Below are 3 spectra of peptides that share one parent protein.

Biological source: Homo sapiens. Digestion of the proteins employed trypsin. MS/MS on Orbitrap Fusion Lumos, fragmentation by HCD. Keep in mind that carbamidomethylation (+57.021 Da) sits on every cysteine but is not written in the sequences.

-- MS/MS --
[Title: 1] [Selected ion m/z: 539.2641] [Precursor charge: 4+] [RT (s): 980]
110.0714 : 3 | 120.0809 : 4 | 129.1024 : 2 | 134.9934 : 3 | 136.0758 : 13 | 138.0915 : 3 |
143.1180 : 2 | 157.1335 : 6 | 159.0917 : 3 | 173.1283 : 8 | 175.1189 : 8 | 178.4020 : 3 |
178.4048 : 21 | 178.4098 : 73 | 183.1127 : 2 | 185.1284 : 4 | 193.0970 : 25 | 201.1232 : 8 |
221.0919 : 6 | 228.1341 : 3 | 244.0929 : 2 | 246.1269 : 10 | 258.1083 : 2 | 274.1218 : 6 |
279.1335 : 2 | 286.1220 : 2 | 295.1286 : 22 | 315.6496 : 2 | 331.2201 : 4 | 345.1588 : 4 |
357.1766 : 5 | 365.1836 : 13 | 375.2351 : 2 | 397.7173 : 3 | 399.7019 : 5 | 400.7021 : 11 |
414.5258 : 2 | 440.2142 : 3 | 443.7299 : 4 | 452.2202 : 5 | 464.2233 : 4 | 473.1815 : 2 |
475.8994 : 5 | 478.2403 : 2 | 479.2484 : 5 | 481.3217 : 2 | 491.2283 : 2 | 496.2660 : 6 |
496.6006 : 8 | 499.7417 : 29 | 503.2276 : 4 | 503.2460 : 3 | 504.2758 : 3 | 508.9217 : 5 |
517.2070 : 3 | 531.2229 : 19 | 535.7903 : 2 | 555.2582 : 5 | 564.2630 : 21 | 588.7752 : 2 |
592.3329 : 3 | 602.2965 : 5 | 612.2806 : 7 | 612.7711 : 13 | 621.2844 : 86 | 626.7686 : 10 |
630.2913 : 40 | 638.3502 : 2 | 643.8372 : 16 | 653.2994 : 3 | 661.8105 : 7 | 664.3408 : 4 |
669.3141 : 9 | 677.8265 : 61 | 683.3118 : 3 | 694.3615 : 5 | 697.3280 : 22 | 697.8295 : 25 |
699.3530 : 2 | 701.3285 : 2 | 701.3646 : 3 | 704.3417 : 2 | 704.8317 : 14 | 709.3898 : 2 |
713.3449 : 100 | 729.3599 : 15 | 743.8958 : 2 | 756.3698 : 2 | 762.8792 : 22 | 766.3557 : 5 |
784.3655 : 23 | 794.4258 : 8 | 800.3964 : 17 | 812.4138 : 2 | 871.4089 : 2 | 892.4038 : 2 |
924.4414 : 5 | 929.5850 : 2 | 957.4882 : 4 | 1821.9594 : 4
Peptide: CIAGEVVALNEAESNHERR [firm]
Annotated peaks:
ion	m/z
y12++	713.3449
y10++	621.2844
y11++	677.8265
b6	630.2913
y8++	499.7417
y13++	762.8792
y9++	564.2630
b5	531.2229
b8	800.3964
b7	729.3599
y12-NH3++	704.8317
y10-NH3++	612.7711
a2	246.1269
y11-NH3++	669.3141
y1	175.1189
b6-H2O	612.2806
internal IA-CO	157.1335
b2	274.1218
y13+++	508.9217
y12+++	475.8994
y11+++	452.2202
y9-H2O++	555.2582
y6++	399.7019
internal LNE	357.1766
a6	602.2965
y7++	464.2233
internal IA	185.1284
y2	331.2201
b3	345.1588
a5	503.2276
a7	701.3646
internal LN	228.1341
imm H	110.0714
y10+++	414.5258
internal AGE	258.1083
y14++	812.4138
internal NE	244.0929
y8-NH3++	491.2283
y12-H2O++	704.3417

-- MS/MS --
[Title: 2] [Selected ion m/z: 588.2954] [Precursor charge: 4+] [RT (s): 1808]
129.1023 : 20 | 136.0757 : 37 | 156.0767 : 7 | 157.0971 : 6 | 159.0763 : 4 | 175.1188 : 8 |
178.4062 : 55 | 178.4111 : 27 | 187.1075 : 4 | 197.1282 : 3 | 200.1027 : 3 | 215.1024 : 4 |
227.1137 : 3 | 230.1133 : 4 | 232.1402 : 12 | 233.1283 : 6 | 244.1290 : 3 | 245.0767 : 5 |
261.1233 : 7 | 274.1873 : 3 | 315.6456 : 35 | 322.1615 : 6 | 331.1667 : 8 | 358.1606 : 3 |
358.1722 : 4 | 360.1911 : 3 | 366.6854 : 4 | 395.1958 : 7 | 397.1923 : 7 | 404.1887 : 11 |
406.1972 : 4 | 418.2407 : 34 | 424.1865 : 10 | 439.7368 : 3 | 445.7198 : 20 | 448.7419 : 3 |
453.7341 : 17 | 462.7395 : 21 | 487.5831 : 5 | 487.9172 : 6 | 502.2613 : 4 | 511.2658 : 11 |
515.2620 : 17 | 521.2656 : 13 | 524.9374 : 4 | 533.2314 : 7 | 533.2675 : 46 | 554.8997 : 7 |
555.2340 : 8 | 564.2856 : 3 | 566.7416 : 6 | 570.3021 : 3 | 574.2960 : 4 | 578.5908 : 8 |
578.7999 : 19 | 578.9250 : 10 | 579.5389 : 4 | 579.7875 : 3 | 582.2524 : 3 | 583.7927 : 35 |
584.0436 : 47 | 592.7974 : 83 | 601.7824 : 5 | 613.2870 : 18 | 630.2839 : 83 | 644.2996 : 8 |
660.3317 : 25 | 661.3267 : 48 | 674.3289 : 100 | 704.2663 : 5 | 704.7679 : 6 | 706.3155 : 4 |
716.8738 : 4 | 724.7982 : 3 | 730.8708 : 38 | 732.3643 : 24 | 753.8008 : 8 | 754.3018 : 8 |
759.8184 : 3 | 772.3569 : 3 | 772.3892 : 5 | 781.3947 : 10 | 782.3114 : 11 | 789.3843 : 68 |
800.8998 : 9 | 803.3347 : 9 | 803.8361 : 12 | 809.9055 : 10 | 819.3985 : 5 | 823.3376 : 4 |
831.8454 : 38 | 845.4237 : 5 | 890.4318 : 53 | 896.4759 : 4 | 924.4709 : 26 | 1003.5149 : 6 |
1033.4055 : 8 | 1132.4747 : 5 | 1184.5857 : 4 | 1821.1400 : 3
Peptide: RMTSHPTLPYYLTGAQDGSVR [firm]
Annotated peaks:
ion	m/z
b11++	674.3289
b10++	592.7974
y8	789.3843
y9	890.4318
y6	661.3267
p-NH3++++	584.0436
y5	533.2675
b12++	730.8708
imm Y	136.0757
y11++	583.7927
y4	418.2407
b8	924.4709
y7	732.3643
b8++	462.7395
y9++	445.7198
b5	613.2870
b8-H2O++	453.7341
y5-H2O	515.2620
b13+++	521.2656
b9++	511.2658
internal PYY	424.1865
b14++	809.9055
b13++	781.3947
b14-H2O++	800.8998
y6++	331.1667
y6-NH3	644.2996
y1	175.1188
b7-H2O++	397.1923
y8++	395.1958
internal PY	261.1233
y6-H2O++	322.1615
internal PY-CO	233.1283
b12+++ isotope	487.9172
y10	1003.5149
b13-H2O++	772.3892
b15++	845.4237
b12+++	487.5831
internal SV	187.1075
b7++	406.1972
y7++	366.6854
y10++	502.2613
y7-NH3++	358.1722
internal TG	159.0763
b10	1184.5857
internal TGA	230.1133
a8	896.4759
internal GSV	244.1290
internal AQ	200.1027
y8-NH3	772.3569
y2	274.1873

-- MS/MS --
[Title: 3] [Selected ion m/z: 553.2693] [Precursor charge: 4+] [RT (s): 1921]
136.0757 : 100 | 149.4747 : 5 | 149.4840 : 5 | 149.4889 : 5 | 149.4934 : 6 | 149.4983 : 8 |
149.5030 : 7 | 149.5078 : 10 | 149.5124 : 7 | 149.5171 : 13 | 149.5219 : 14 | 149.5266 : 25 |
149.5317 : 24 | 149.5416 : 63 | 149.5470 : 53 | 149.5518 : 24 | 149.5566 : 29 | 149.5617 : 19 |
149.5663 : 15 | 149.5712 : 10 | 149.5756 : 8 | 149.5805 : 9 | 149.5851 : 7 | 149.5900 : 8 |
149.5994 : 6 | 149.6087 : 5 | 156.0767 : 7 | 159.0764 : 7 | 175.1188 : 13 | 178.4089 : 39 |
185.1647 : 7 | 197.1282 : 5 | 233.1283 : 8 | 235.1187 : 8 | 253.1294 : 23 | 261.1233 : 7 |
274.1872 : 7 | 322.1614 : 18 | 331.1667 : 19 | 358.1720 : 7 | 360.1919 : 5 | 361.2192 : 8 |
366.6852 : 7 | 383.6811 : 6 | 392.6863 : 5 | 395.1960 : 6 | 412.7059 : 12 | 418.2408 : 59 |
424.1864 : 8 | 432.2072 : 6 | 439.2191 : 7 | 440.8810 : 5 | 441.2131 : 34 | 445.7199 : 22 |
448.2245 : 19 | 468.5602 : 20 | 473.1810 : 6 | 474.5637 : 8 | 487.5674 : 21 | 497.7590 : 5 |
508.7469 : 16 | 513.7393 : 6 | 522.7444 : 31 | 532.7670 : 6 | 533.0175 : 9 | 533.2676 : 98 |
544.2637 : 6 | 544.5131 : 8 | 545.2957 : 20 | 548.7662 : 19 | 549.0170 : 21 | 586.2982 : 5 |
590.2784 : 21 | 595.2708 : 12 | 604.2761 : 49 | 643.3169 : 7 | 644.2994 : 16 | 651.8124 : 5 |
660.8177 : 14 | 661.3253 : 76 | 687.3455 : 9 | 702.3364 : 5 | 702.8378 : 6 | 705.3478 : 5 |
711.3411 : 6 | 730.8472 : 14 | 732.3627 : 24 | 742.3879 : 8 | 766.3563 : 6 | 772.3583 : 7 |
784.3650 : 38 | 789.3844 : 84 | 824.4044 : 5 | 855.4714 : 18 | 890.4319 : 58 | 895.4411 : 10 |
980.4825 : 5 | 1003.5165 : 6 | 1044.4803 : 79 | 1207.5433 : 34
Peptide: M[+15.9949]TSHPTLPYYLTGAQDGSVR [firm]
Annotated peaks:
ion	m/z
imm Y	136.0757
y5	533.2676
y8	789.3844
b9	1044.4803
y6	661.3253
y4	418.2408
y9	890.4319
b10++	604.2761
b7	784.3650
b8++	441.2131
b10	1207.5433
b9++	522.7444
y7	732.3627
y9++	445.7199
p-NH3++++	549.0170
y6++	331.1667
p-H2O++++	548.7662
y6-H2O++	322.1614
y6-NH3	644.2994
b11++	660.8177
b13-H2O++	730.8472
y1	175.1188
b10-H2O++	595.2708
y3	361.2192
internal PYY	424.1864
internal PY-CO	233.1283
internal HP	235.1187
internal TG	159.0764
y7-NH3++	358.1720
y2	274.1872
internal PY	261.1233
y6-H2O	643.3169
y8-NH3	772.3583
y7++	366.6852
y10	1003.5165
b9-H2O++	513.7393
y8++	395.1960
b4	473.1810
b12++	711.3411
b7-H2O	766.3563
b7-H2O++	383.6811
b12-H2O++ isotope	702.8378
b8-H2O++	432.2072
b12-H2O++	702.3364
b7++	392.6863
b11-H2O++	651.8124
b9-CH4SO	980.4825

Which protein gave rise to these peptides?
DmX-like protein 1 (DMXL1, Q9Y485).